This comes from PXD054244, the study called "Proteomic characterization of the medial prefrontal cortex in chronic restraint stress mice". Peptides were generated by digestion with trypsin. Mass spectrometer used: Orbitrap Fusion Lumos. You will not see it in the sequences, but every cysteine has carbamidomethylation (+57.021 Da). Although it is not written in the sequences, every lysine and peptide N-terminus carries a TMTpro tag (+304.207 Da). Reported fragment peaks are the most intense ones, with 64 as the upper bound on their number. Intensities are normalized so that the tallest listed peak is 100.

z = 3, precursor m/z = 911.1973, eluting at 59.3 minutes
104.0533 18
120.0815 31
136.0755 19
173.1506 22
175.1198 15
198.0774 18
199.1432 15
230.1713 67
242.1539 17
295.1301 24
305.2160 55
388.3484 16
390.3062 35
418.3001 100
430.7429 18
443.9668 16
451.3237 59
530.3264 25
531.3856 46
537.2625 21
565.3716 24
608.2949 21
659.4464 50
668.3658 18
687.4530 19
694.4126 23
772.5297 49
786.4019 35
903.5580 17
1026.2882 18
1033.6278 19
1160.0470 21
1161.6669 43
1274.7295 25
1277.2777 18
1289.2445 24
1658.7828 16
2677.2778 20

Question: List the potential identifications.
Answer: LIQLMEEIMAEKENK
Confidence: near certain, 99%

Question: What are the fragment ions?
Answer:
- y1, 451.3237
- y2, 565.3716
- y3, 694.4126
- b1, 418.3001
- b2, 531.3856
- b3, 659.4464
- b4, 772.5297
- b5, 903.5580
- b7, 1161.6669
- b8, 1274.7295
- a1, 390.3062
- internal IQ, 242.1539
- imm. M, 104.0533
- whole tag, 305.2160

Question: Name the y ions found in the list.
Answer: y1, y2 and y3.

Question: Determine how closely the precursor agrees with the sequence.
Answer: That is an error of +8.0 ppm, since the calculated m/z is 911.1900.